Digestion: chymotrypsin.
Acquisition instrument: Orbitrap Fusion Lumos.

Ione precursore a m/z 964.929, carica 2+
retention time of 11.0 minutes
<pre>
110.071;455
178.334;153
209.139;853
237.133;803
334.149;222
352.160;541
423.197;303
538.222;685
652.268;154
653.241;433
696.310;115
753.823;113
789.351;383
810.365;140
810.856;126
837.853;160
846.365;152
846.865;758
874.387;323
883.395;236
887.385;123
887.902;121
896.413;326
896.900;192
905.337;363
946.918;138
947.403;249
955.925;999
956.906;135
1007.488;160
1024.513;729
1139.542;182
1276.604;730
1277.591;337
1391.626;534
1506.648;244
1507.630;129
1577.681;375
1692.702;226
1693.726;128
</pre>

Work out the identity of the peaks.
y8 at 1024.51 | y9 at 1139.54 | y10 at 1276.60 | y11 at 1391.63 | y11^2+ at 696.31 | y12 at 1506.65 | y12^2+ at 753.82 | y13 at 1577.68 | y13^2+ at 789.35 | y14 at 1692.70 | y14^2+ at 846.87 | b2 at 237.13 | b3 at 352.16 | b4 at 423.20 | b5 at 538.22 | b6 at 653.24 | b8 at 905.34 | b14^2+ at 810.37 | b15^2+ at 874.39 | y8-NH3 at 1007.49 | y14-H2O^2+ at 837.85 | y15-H2O^2+ at 887.39 | b3-H2O at 334.15 | a2 at 209.14 | precursor-H2O^2+ at 955.93 | immonium H at 110.07

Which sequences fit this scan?
1. HVDAN(deam)DHDQSRKSQQY (confident, 99%)

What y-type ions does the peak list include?
y8, y9, y10, y11, y12, y13 and y14.